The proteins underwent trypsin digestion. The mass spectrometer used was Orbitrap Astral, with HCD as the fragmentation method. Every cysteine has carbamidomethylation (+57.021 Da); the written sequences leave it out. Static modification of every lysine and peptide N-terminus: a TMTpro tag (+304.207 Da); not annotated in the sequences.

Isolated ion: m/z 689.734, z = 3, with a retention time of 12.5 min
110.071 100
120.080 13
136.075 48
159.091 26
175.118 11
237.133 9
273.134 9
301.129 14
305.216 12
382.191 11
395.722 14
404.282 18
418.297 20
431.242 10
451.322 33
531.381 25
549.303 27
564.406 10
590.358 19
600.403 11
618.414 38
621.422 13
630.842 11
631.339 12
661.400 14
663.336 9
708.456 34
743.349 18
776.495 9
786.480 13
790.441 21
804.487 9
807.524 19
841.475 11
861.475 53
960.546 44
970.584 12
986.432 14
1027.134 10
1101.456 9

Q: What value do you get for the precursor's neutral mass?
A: With 1.00728 as the proton mass, (m/z − 1.00728) × 3 = 2066.180 Da.

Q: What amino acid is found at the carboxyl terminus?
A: K, that is, lysine.

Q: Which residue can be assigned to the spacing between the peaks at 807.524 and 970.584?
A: A residue mass of 163.063, that of tyrosine (Y), matches the observed gap of 163.060.

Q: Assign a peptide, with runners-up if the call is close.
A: VWAEAVHYVSGLK
Reliability: 0.99
Alternatives: none close

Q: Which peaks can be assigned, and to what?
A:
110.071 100 H immonium
120.080 13 unassigned
136.075 48 Y immonium
159.091 26 W immonium
175.118 11 unassigned
237.133 9 internal VH
273.134 9 internal HY-CO
301.129 14 internal HY
305.216 12 tag ion
382.191 11 unassigned
395.722 14 unassigned
404.282 18 b(1)
418.297 20 unassigned
431.242 10 unassigned
451.322 33 y(1)
531.381 25 unassigned
549.303 27 b(7)(2+)
564.406 10 y(2)
590.358 19 b(2)
600.403 11 unassigned
618.414 38 unassigned
621.422 13 y(3)
630.842 11 b(8)(2+)
631.339 12 b(8)(2+) M+1
661.400 14 b(3)
663.336 9 unassigned
708.456 34 y(4)
743.349 18 unassigned
776.495 9 unassigned
786.480 13 unassigned
790.441 21 b(4)
804.487 9 unassigned
807.524 19 y(5)
841.475 11 unassigned
861.475 53 b(5)
960.546 44 b(6)
970.584 12 y(6)
986.432 14 unassigned
1027.134 10 unassigned
1101.456 9 unassigned

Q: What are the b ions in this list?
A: b1, b2, b3, b4, b5, b6, b7 and b8.

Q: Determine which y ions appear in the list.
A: y1, y2, y3, y4, y5 and y6.

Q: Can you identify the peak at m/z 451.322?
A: mz=451.322; ion=y(1); description=the last residue (K), charge 1+